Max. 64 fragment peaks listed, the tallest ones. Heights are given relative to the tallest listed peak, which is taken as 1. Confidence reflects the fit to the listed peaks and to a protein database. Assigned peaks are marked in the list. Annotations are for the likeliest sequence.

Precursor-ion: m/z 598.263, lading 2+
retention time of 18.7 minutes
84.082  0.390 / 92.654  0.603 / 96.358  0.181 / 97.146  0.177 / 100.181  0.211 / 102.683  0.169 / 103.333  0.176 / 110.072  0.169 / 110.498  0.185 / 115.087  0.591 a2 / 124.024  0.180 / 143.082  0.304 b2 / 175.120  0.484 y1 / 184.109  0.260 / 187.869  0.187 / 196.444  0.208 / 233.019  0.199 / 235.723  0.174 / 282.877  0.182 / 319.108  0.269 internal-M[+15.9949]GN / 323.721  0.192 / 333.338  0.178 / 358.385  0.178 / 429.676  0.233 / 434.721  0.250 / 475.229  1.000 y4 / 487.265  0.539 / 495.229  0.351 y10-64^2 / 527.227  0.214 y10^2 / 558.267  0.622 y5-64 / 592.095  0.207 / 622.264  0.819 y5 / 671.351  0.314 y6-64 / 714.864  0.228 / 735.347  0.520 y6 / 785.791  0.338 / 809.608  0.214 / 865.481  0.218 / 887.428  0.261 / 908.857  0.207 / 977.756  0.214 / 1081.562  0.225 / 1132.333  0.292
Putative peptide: AAGGGM[+15.9949]IM[+15.9949]GNER 90%
Chemical formula: C45H78N16O18S2; Monoisotopic mass: 1194.5121 Da; Explained intensity: 42%; Bond coverage: 5 of 11; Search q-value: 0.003; Source protein: Keratin 18b (LOC115584132, A0A671XAV3); Protein positions: 79-90; Taxon: Sparus aurata; Neutral mass: 1194.511 Da; Order not shown by the fragments: G3-M6, G9-E11

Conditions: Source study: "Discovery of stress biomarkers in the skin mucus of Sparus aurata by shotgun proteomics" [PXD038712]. The sample was prepared from Sparus aurata. Sample details: material: skin mucus; treatment: hypoxia. The enzyme used for digestion was trypsin. The mass spectrometer was Q Exactive.